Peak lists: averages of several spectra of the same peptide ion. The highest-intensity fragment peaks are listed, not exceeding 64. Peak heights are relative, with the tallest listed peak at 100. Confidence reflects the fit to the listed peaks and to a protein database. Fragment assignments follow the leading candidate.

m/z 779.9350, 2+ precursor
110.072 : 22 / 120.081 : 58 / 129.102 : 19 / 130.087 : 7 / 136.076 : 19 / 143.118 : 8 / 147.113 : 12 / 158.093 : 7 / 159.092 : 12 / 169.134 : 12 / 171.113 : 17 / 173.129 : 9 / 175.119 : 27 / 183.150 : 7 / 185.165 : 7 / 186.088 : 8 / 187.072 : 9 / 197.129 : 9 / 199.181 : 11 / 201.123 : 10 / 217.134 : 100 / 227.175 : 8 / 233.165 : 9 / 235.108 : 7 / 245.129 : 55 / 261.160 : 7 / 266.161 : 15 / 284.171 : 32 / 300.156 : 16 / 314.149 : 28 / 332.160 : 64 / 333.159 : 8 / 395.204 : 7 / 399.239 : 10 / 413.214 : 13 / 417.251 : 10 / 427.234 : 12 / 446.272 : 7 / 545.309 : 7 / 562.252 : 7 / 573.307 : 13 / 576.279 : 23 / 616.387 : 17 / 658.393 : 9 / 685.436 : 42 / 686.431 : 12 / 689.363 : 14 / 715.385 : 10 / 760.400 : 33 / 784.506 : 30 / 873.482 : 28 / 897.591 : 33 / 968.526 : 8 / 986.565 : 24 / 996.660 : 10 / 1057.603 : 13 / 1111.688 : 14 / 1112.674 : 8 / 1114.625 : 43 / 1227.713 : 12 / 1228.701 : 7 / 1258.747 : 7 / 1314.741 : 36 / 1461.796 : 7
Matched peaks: [(147.113, "y1"), (284.171, "y2"), (413.214, "y3"), (576.279, "y4"), (689.363, "y5"), (760.400, "y6"), (873.482, "y7"), (986.565, "y8"), (1057.603, "y9"), (1114.625, "y10"), (1227.713, "y11"), (1314.741, "y12"), (1461.796, "y13"), (245.129, "b2"), (332.160, "b3"), (573.307, "b6"), (129.102, "y1-18"), (130.087, "y1-17"), (266.161, "y2-18"), (395.204, "y3-18"), (314.149, "b3-18"), (427.234, "b4-18"), (217.134, "a2"), (545.309, "a6"), (143.118, "internal-LG-28"), (171.113, "internal-LG"), (173.129, "internal-SL-28"), (199.181, "internal-LI-28"), (201.123, "internal-SL"), (227.175, "internal-LI"), (235.108, "internal-FS"), (110.072, "imm H"), (120.081, "imm F"), (136.076, "imm Y"), (333.159, "b3 13C"), (1228.701, "y11 13C")]
Assignment: PFSLGALIALYEHK (prob. 99%)
Modifications: none; Formula: C75H115N17O19; Theoretical neutral mass: 1557.8555 Da; Matched intensity: 69%; Bonds covered: 13 of 13; Protein: Glucose-6-phosphate isomerase (pgi, P0A6T1); Organism: Escherichia coli; Order not fixed by the main ion series: none

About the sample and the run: The material is from Escherichia coli. Fragmentation used: HCD.